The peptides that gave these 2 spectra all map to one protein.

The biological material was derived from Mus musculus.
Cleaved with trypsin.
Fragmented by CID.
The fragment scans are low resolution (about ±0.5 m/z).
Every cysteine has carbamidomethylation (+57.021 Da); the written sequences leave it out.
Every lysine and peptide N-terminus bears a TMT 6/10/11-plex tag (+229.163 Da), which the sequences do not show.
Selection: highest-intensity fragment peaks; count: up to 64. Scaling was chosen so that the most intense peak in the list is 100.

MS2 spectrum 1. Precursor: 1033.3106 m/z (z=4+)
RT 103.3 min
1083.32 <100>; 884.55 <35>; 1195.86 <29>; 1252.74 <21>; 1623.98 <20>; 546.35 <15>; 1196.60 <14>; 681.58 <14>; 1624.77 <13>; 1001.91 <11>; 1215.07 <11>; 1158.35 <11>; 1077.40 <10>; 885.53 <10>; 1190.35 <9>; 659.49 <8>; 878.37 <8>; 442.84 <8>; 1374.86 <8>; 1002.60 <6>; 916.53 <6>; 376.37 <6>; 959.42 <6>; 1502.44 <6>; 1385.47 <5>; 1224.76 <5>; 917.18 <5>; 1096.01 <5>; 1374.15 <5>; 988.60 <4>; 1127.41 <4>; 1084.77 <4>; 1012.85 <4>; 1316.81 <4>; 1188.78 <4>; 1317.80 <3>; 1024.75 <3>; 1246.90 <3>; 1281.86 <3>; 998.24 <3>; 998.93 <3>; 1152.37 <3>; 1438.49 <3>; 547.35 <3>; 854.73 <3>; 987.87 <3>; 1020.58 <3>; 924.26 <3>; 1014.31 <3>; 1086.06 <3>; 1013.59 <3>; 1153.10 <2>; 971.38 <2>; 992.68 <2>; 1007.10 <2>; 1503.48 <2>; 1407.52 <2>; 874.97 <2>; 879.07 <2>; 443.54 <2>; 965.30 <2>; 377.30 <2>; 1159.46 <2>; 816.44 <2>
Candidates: {"RKPPVPLDWAEVQSQGEANADQQNEPQLGLK": "99%"}
Interpreted peaks: 376.37 y1; 377.30 y1 13C; 442.84 y6^2; 546.35 y3; 547.35 y3 13C; 659.49 y4; 681.58 b8^2; 884.55 y6; 885.53 y6 13C; 924.26 b12^2; 1001.91 b23^3; 1013.59 y7; 1083.32 b25^3; 1158.35 b27^3; 1188.78 b17^2; 1195.86 b28^3; 1215.07 b29^3 or b18-H2O^2; 1246.90 b7; 1252.74 b30^3; 1316.81 b20^2; 1374.15 b21^2; 1385.47 y23^2; 1438.49 b22^2; 1502.44 b23^2; 1623.98 b25^2

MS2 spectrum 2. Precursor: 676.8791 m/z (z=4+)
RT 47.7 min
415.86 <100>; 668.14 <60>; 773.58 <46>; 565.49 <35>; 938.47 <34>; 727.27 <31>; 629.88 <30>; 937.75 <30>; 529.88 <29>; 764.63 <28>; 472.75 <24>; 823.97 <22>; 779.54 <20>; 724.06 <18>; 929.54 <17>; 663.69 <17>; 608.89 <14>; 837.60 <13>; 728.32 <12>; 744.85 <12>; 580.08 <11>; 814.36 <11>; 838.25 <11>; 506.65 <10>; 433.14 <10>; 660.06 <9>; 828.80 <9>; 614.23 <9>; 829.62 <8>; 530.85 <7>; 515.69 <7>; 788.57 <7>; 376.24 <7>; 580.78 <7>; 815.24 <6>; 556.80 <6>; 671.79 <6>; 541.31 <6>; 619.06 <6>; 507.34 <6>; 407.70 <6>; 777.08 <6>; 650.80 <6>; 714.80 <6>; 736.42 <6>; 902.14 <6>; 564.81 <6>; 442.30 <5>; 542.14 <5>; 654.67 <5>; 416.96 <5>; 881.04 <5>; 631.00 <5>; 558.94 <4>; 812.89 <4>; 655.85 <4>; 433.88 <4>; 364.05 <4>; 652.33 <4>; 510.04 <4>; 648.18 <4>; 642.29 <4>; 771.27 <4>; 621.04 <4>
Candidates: {"GTILISSEEGETEANNPKK": "99%"}
Interpreted peaks: 376.24 y1; 415.86 y3^2; 529.88 y5^2; 565.49 y6^2; 608.89 b10^2; 614.23 b4; 629.88 y7^2; 724.06 b12^2; 727.27 b5; 728.32 b5 13C; 744.85 y9^2; 764.63 y10-H2O^2; 773.58 y10^2; 779.54 b13-H2O^2; 814.36 b6; 815.24 b6 13C; 823.97 b14^2; 838.25 y11^2

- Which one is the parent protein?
  SUMO-activating enzyme subunit 2 (Uba2, Q9Z1F9).

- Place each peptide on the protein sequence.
  RKPPVPLDWAEVQSQGEANADQQNEPQLGLK (276-306), GTILISSEEGETEANNPKK (485-503).

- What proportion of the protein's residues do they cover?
  Residue count: 50 covered of 638 total (8%).